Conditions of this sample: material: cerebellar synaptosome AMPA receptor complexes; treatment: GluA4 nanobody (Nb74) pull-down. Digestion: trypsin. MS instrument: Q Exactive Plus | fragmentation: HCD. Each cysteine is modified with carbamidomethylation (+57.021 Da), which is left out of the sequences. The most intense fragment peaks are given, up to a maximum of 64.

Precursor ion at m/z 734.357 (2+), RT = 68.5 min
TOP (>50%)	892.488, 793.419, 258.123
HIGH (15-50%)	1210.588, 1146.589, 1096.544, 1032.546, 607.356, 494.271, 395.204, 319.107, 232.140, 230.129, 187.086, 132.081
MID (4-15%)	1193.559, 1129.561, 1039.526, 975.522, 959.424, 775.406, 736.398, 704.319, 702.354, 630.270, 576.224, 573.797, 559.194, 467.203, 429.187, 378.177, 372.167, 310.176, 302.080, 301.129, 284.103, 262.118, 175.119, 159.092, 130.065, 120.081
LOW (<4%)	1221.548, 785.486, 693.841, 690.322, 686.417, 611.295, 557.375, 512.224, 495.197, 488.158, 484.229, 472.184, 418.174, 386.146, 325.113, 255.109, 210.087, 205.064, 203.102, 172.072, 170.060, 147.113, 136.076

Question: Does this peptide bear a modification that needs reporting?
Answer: Yes, this peptide carries oxidation on M5.

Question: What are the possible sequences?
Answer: AWNGM[Oxidation]VGELVYGR (prob. 99%)

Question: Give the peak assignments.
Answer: 136.076: Y immonium; 159.092: W immonium; 172.072: internal NG; 175.119: y1; 205.064: internal GM[Oxidation]; 230.129: a2; 232.140: y2; 258.123: b2; 301.129: internal WN; 319.107: internal NGM[Oxidation]; 372.167: b3; 378.177: y3-17; 395.204: y3; 418.174: internal NGM[Oxidation]V; 429.187: b4; 494.271: y4; 512.224: b5-64; 559.194: b5-17; 576.224: b5; 607.356: y5; 611.295: b6-64; 690.322: y12-17^2; 702.354: p-64^2; 736.398: y6; 775.406: y7-18; 793.419: y7; 892.488: y8; 975.522: y9-64; 1032.546: y10-64; 1039.526: y9; 1096.544: y10; 1146.589: y11-64; 1193.559: y11-17; 1210.588: y11

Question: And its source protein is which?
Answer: Glutamate receptor (GRIA1, A0A8D1UTC3), residues 473 to 485; number of other genes with the same peptide: 3.

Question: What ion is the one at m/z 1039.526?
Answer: You are looking at y9 at m/z 1039.526, which corresponds to the last 9 residues (MVGELVYGR), charge 1+.

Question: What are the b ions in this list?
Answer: b2, b3, b4 and b5.